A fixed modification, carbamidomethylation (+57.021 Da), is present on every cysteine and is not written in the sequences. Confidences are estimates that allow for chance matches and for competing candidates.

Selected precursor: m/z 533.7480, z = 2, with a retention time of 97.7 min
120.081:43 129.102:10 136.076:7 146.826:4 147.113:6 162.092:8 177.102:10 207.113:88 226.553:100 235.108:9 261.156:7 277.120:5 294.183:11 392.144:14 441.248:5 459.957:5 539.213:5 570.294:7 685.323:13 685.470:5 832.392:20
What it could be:
1. SFFDEFFK, high, 99%
Modified residues: none
Formula: C54H67N9O14
Calculated mass: 1065.4807 Da
Precursor error: +0.7 ppm
Share of listed intensity explained: 62%
Measured neutral mass: 1065.481 Da
Peak annotations:
120.081 43 Imm-F
129.102 10 y1-H2O
136.076 7 ?
146.826 4 ?
147.113 6 y1
162.092 8 ?
177.102 10 ?
207.113 88 a2
226.553 100 ?
235.108 9 b2
261.156 7 ?
277.120 5 int EF
294.183 11 y2
392.144 14 int FDE
441.248 5 y3
459.957 5 ?
539.213 5 int FFDE
570.294 7 y4
685.323 13 y5
685.470 5 ?
832.392 20 y6

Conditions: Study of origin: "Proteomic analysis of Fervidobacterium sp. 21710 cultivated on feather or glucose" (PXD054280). Sample details: organism: Fervidobacterium sp; strain: DSM 21710; genome: CP126500. Protease used: trypsin. Run on Orbitrap Exploris 480.